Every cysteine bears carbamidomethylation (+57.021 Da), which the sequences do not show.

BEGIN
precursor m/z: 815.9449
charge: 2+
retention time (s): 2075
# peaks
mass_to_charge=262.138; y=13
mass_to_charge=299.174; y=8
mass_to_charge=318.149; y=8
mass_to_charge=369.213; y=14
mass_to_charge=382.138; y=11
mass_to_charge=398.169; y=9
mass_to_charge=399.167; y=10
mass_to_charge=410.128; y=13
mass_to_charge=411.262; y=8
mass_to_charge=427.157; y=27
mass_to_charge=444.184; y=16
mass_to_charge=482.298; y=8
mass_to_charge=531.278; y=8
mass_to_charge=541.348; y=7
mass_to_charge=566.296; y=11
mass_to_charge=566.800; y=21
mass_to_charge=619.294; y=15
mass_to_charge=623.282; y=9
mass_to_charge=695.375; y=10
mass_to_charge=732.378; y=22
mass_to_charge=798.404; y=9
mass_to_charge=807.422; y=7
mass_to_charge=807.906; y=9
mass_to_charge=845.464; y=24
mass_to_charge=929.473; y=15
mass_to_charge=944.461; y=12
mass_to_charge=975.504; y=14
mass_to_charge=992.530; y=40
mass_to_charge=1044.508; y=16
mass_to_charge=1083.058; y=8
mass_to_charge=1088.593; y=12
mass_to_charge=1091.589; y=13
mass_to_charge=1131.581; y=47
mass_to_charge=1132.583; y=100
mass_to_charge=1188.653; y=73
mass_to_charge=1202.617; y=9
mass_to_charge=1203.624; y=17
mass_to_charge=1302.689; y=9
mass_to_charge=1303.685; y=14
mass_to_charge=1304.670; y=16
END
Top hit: LTLTAPFNDLAAVER - 60%
Observed mass: 1629.875 Da
Matched peaks:
y10	1131.581
y12	1303.685
y10^2+	566.296
y11	1202.617
b4-18	411.262
b5-18	482.298
precursor-17^2+	807.422

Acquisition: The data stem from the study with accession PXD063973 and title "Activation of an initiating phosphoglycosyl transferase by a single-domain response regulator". Sample source (organism): Myxococcus xanthus DK 1622. Conditions of this sample: strain: DK1622 background; material: cells. Protein digestion was performed with trypsin. Spectra were recorded on Orbitrap Exploris 480 using HCD fragmentation.